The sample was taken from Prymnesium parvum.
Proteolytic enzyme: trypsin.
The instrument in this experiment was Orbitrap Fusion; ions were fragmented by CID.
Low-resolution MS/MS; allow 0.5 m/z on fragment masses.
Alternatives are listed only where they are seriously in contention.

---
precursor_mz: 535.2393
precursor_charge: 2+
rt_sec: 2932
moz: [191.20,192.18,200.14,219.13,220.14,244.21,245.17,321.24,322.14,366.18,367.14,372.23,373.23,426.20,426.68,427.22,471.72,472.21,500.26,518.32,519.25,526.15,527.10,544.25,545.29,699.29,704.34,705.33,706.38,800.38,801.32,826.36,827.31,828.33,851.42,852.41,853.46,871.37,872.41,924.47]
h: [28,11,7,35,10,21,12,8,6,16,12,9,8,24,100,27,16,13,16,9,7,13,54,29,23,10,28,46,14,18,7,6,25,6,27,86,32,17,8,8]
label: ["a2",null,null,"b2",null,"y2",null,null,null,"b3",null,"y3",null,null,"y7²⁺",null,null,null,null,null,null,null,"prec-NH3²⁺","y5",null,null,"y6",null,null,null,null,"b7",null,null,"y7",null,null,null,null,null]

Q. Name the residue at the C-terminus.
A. It is lysine (K).

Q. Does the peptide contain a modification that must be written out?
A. Modified: yes (carbamidomethylation on C4).

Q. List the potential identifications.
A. AFFC[Carbamidomethyl]GDQPK
Assignment confidence: 0.99